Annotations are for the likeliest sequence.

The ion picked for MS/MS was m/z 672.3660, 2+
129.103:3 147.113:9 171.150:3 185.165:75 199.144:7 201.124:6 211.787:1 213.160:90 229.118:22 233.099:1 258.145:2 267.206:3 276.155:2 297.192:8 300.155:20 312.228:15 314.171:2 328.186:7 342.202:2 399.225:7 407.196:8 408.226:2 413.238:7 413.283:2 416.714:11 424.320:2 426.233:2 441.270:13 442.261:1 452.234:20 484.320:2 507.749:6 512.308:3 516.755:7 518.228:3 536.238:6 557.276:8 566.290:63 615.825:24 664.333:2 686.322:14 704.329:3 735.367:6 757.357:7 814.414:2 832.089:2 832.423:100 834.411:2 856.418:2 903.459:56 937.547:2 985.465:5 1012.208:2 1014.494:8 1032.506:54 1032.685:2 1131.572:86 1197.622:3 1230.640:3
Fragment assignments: 147.11 (y1) | 276.16 (y2) | 407.20 (y3) | 536.24 (y4) | 664.33 (y5) | 735.37 (y6) | 832.42 (y7) | 416.71 (y7++) | 903.46 (y8) | 452.23 (y8++) | 1032.51 (y9) | 516.76 (y9++) | 1131.57 (y10) | 566.29 (y10++) | 1230.64 (y11) | 615.83 (y11++) | 213.16 (b2) | 312.23 (b3) | 441.27 (b4) | 512.31 (b5) | 1197.62 (b11) | 129.10 (y1-H2O) | 258.15 (y2-H2O) | 518.23 (y4-H2O) | 814.41 (y7-H2O) | 1014.49 (y9-H2O) | 507.75 (y9-H2O++) | 185.17 (a2) | 171.15 (internal VV-CO) | 199.14 (internal VV) | 201.12 (internal VE-CO) | 229.12 (internal VE) | 297.19 (internal PAK) | 300.16 (internal VEA) | 328.19 (internal VVE) | 399.23 (internal VVEA) | 426.23 (internal PAKE) | 557.28 (internal PAKEM) | 686.32 (internal PAKEME)
Matches:
1. IVVEAPAKEMEK - almost certain, 99%
Mods: none
Precursor mass error: +0.6 ppm
Bond coverage: 11 of 11
From protein: Origin recognition complex subunit 6 (ORC6, Q9Y5N6)
Protein positions: 203-214
Precursor neutral mass: 1342.717 Da
Residues whose order the peaks leave open: none

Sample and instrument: The sample was taken from Homo sapiens. Peptides were produced with trypsin as the protease. The spectra were recorded with HCD fragmentation.